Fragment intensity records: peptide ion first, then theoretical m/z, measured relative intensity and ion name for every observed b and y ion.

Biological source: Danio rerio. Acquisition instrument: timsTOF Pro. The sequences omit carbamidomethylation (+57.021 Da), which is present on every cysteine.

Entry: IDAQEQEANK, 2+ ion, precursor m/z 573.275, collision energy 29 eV
<pre>
229.118 12% <b2>
261.156 34% <y2>
300.155 23% <b3>
332.193 42% <y3>
428.214 54% <b4>
461.235 46% <y4>
557.257 16% <b5>
589.294 79% <y5>
685.315 4% <b6>
718.337 98% <y6>
814.358 7% <b7>
846.395 48% <y7>
885.395 28% <b8>
917.432 100% <y8>
999.438 7% <b9>
1032.459 48% <y9>
</pre>

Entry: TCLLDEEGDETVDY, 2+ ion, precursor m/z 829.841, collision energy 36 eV
<pre>
262.086 52% <b2>
375.170 100% <b3>
497.224 67% <y4>
603.281 32% <b5>
732.323 21% <b6>
798.315 33% <y7>
861.366 58% <b7>
918.387 12% <b8>
927.358 30% <y8>
1033.414 51% <b9>
1056.400 12% <y9>
1263.505 55% <b11>
</pre>

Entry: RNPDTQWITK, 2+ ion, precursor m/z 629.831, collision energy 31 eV
<pre>
248.160 20% <y2>
271.151 9% <b2>
361.245 56% <y3>
368.204 4% <b3>
483.231 43% <b4>
547.324 6% <y4>
584.279 27% <b5>
675.382 6% <y5>
712.337 100% <b6>
776.430 10% <y6>
898.417 68% <b7>
988.510 4% <y8>
1011.501 39% <b8>
1102.553 4% <y9>
1112.548 4% <b9>
</pre>

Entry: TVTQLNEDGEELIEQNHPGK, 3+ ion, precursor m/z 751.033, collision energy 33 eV
<pre>
201.123 10% <b2>
301.187 80% <y3>
302.171 50% <b3>
405.199 28% <y7^2>
430.230 50% <b4>
438.246 49% <y4>
461.741 45% <y8^2>
543.314 21% <b5>
552.289 27% <y5>
582.804 34% <y10^2>
657.357 44% <b6>
675.836 36% <y12^2>
680.347 53% <y6>
733.350 72% <y13^2>
786.399 43% <b7>
797.871 44% <y14^2>
809.390 84% <y7>
854.892 77% <y15^2>
911.434 100% <y16^2>
922.474 39% <y8>
958.448 55% <b9>
975.464 33% <y17^2>
975.956 45% <b17^2>
1025.987 62% <y18^2>
1035.558 28% <y9>
1075.522 23% <y19^2>
1087.490 36% <b10>
1164.601 32% <y10>
1216.533 31% <b11>
1329.617 17% <b12>
</pre>

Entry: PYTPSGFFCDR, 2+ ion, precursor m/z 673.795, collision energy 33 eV
<pre>
261.123 51% <b2>
290.146 15% <y2>
362.171 32% <b3>
450.177 27% <y3>
546.256 32% <b5>
597.245 27% <y4>
603.277 16% <b6>
744.313 14% <y5>
750.346 16% <b7>
801.335 27% <y6>
888.367 37% <y7>
897.414 7% <b8>
985.420 100% <y8>
1086.467 25% <y9>
1249.531 21% <y10>
</pre>

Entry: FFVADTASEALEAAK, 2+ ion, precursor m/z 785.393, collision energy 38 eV
<pre>
289.187 63% <y3>
295.144 100% <b2>
394.213 56% <b3>
418.230 30% <y4>
465.250 18% <b4>
531.314 28% <y5>
580.277 28% <b5>
602.351 29% <y6>
681.324 20% <b6>
731.393 6% <y7>
752.361 26% <b7>
818.425 28% <y8>
889.463 37% <y9>
990.510 24% <y10>
1105.537 26% <y11>
1152.557 6% <b11>
1176.574 18% <y12>
1275.643 35% <y13>
</pre>

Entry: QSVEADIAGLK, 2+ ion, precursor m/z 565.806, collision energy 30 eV
<pre>
216.098 41% <b2>
260.197 48% <y2>
315.166 33% <b3>
317.218 21% <y3>
388.255 43% <y4>
444.209 39% <b4>
501.340 58% <y5>
515.246 25% <b5>
616.366 46% <y6>
630.273 31% <b6>
687.404 100% <y7>
743.357 27% <b7>
816.446 90% <y8>
871.416 17% <b9>
915.515 58% <y9>
984.500 17% <b10>
1002.547 39% <y10>
</pre>

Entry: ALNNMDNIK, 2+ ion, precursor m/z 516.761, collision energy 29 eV
<pre>
260.197 11% <y2>
299.171 6% <b3>
374.240 32% <y3>
413.214 6% <b4>
489.267 45% <y4>
544.255 14% <b5>
620.307 53% <y5>
734.350 85% <y6>
773.325 4% <b7>
848.393 100% <y7>
886.409 5% <b8>
961.477 5% <y8>
</pre>

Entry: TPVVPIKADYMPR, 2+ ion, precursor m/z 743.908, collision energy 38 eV
<pre>
199.108 7% <b2>
272.172 9% <y2>
298.176 100% <b3>
397.245 9% <b4>
403.212 2% <y3>
494.297 4% <b5>
566.276 4% <y4>
607.381 4% <b6>
681.302 4% <y5>
735.476 4% <b7>
752.340 3% <y6>
806.513 3% <b8>
880.435 11% <y7>
921.540 5% <b9>
993.519 2% <y8>
1090.571 2% <y9>
1189.640 5% <y10>
1288.708 3% <y11>
</pre>

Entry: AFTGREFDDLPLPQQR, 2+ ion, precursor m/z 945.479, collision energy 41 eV
<pre>
219.113 35% <b2>
303.178 11% <y2>
528.289 50% <y4>
533.283 18% <b5>
641.373 12% <y5>
662.326 25% <b6>
738.426 28% <y6>
809.394 11% <b7>
851.510 100% <y7>
924.421 44% <b8>
966.537 31% <y8>
1039.448 48% <b9>
1081.564 6% <y9>
1152.532 18% <b10>
1570.797 40% <y13>
</pre>

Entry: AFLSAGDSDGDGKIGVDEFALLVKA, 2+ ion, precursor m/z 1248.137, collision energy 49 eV
<pre>
332.197 79% <b3>
430.302 21% <y4>
543.386 87% <y5>
547.287 79% <b6>
614.424 100% <y6>
662.314 43% <b7>
864.373 49% <b9>
890.535 81% <y8>
1036.422 64% <b11>
</pre>

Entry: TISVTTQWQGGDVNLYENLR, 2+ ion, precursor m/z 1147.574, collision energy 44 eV
<pre>
288.203 67% <y2>
302.171 60% <b3>
401.239 48% <b4>
402.246 96% <y3>
502.287 37% <b5>
531.289 23% <y4>
603.335 40% <b6>
694.352 62% <y5>
731.393 54% <b7>
807.436 100% <y6>
917.473 43% <b8>
921.479 35% <y7>
1020.547 36% <y8>
1045.531 22% <b9>
1135.574 26% <y9>
1192.596 74% <y10>
1249.617 38% <y11>
1274.601 33% <b12>
1377.676 16% <y12>
1563.755 12% <y13>
</pre>

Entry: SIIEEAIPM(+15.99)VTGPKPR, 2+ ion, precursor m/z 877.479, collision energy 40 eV
<pre>
272.172 48% <y2>
314.207 36% <b3>
443.250 35% <b4>
497.319 33% <y4>
554.341 33% <y5>
572.293 43% <b5>
643.330 100% <b6>
655.389 33% <y6>
754.457 6% <y7>
756.414 30% <b7>
853.467 16% <b8>
901.492 32% <y8>
998.545 56% <y9>
1000.502 26% <b9>
1111.629 14% <y10>
1182.666 6% <y11>
1311.709 17% <y12>
</pre>

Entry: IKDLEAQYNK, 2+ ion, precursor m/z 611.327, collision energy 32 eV
<pre>
242.186 18% <b2>
261.156 15% <y2>
357.213 26% <b3>
424.219 100% <y3>
470.297 19% <b4>
552.278 24% <y4>
599.340 15% <b5>
623.315 38% <y5>
670.377 7% <b6>
752.357 24% <y6>
798.436 16% <b7>
865.441 20% <y7>
961.499 10% <b8>
980.468 37% <y8>
1075.542 3% <b9>
1108.563 7% <y9>
</pre>